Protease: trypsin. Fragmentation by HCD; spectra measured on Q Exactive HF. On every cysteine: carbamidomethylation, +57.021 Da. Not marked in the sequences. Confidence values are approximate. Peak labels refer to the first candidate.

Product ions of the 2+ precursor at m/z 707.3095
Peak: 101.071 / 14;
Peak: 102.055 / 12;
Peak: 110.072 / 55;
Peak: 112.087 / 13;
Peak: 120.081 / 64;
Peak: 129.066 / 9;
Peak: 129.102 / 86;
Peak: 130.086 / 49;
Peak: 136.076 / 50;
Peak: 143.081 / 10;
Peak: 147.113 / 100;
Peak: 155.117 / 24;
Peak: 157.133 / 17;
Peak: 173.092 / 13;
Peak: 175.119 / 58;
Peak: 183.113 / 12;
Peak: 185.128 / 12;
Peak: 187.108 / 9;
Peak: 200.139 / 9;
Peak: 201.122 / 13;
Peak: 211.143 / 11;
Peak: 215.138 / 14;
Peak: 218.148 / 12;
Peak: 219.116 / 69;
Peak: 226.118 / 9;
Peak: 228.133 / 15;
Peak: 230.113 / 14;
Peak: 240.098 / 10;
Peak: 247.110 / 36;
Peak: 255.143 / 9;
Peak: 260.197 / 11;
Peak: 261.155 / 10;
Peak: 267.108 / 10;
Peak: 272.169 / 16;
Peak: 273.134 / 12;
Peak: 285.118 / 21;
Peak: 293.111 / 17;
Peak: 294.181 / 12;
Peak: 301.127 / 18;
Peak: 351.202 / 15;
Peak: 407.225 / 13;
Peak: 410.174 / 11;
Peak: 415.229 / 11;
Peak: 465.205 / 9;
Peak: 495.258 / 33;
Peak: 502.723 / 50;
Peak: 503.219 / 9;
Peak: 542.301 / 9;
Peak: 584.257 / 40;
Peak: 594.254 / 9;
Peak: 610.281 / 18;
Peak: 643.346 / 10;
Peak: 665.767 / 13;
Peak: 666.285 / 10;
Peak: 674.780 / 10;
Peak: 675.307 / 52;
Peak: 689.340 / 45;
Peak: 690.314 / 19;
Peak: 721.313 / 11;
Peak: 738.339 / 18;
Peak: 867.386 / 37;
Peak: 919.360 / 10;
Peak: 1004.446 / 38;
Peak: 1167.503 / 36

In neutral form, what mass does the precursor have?
Subtract 1.00728 from the m/z and multiply the result by 2: 1412.604 Da.

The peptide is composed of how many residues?
It has 12 residues.

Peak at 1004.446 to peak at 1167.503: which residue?
Taking the difference yields 163.057, in agreement with tyrosine (Y), residue mass 163.063.

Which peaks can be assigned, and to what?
[(101.071, "imm(Q)"), (102.055, "imm(E)"), (110.072, "imm(H)"), (120.081, "imm(F)"), (129.102, "y1-18"), (130.086, "y1-17"), (136.076, "imm(Y)"), (147.113, "y1"), (183.113, "b2-64"), (219.116, "a2"), (247.110, "b2"), (267.108, "internal-HE"), (273.134, "internal-YH-28"), (294.181, "y2"), (301.127, "internal-YH"), (351.202, "y3"), (410.174, "b3"), (495.258, "y5"), (502.723, "y9^2+"), (584.257, "y10^2+"), (610.281, "y6"), (675.307, "p-64^2+"), (721.313, "y7-17"), (738.339, "y7"), (867.386, "y8"), (919.360, "b7"), (1004.446, "y9"), (1167.503, "y10")]

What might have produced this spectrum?
M(ox)VYHEQDGSGFK
Estimated probability: 0.99
Alternatives: none in contention